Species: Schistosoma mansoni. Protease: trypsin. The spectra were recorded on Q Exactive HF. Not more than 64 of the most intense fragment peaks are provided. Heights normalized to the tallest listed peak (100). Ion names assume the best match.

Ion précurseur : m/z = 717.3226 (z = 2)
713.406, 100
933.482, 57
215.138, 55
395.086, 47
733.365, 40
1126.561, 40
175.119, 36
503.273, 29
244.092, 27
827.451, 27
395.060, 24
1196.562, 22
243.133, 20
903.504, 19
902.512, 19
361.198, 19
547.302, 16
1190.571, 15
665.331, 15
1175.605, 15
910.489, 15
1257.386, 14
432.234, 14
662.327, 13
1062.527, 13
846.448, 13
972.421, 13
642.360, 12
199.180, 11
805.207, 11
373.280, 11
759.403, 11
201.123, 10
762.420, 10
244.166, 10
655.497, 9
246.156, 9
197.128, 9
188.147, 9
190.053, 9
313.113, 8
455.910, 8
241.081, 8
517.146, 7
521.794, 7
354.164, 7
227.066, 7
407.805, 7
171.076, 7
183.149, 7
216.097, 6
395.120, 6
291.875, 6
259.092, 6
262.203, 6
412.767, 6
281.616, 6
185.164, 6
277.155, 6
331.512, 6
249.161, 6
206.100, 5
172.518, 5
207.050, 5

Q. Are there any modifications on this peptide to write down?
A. Yes, the following: oxidation on M5.

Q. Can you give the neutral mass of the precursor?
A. (m/z − 1.00728) × 2 = 1432.631 Da.

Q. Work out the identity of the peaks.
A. y1 at 175.12, y2 at 361.20, y3 at 432.23, y4 at 503.27, y6 at 713.41, y7 at 827.45, b2 at 244.09, y8-CH4SO at 910.49, y10-CH4SO at 1126.56, b2-NH3 at 227.07, b3-H2O at 313.11, a2 at 216.10

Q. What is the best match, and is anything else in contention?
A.
- DQSEM[Oxidation]NPLAAWR (90%)
Probable co-eluting peptide: EELESIADVC[Carbamidomethyl]IR [z=2] - b2 at 259.09, y4 at 547.30, y5 at 662.33, y6 at 733.37, y7 at 846.45, y8 at 933.48, y9 at 1062.53, y10 at 1175.61